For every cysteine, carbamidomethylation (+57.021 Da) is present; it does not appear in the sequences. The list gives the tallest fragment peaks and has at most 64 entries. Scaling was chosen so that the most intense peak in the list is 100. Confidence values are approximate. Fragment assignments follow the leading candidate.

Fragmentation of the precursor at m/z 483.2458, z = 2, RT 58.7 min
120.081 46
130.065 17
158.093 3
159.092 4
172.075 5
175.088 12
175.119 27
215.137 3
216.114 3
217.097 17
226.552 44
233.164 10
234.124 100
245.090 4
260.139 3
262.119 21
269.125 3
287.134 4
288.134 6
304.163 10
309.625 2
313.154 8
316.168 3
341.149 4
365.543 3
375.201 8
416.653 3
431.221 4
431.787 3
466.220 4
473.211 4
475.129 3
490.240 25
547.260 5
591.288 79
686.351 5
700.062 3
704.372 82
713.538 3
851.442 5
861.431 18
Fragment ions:
175.119	y1
304.163	y2
490.240	y3
591.288	y4
704.372	y5
851.442	y6
262.119	b2
375.201	b3
158.093	y1-NH3
287.134	y2-NH3
473.211	y3-NH3
245.090	b2-NH3
234.124	a2
215.137	internal-IT
260.139	internal-TW-CO
288.134	internal-TW
120.081	imm. F
159.092	imm. W
Best match: NFITWER (confident)
Mods: none
Formula: C45H64N12O12
Monoisotopic mass: 964.4767 Da
Intensity explained: 71%
Bond coverage: 6 of 6
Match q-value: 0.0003

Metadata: Recorded for this sample: organism: Fervidobacterium sp; strain: DSM 21710; genome: CP126500. The proteins had been digested by trypsin. The spectra were recorded on Orbitrap Exploris 480.